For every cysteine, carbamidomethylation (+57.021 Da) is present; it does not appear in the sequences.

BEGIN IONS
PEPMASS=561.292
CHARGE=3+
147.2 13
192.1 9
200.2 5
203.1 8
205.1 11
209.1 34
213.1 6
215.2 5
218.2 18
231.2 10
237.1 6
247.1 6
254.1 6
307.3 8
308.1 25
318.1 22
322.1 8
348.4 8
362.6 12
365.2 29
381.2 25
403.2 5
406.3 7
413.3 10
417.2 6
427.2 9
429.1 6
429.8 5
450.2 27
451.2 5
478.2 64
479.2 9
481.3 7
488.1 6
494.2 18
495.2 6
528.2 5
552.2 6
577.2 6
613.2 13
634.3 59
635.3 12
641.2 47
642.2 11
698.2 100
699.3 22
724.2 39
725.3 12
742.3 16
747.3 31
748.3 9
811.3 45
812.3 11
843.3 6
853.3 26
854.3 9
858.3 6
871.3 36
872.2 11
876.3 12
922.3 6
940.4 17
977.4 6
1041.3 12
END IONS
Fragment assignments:
147.2	y1 +K
218.2	y2 +A
381.2	y3 +Y
494.2	y4 +L
698.2	y6 +GM[Oxidation]
811.3	y7 +L
406.3	y7^2
940.4	y8 +E
209.1	b2 +AH
308.1	b3 +V
365.2	b4 +G
478.2	b5 +I
742.3	b7 +YT
871.3	b8 +E
362.6	b7-18^2
427.2	b8-18^2
450.2	a5
613.2	a6
641.2	y5 or b6
724.2	b7-18 or b13-18^2
1041.3	y9 or b10
479.2	b5 M+1
495.2	y4 M+1
699.3	y6 M+1
812.3	y7 M+1
872.2	b8 M+1
Candidate sequences:
- AHVGIYTELGM[Oxidation]LYAK	99%
Elemental formula: C77H120N18O22S
Intensity explained: 63%
Cleavages seen: 11 of 14
Stretches of unproven order: A1-H2, Y6-T7, G10-M11

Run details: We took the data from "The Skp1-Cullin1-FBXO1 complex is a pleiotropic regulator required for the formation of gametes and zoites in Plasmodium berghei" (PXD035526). The biological material was derived from Plasmodium berghei anka. Recorded for this sample: strain: ANKA; extract: anti-HA co-immunoprecipitation. Fragment m/z values are accurate only to about 0.5.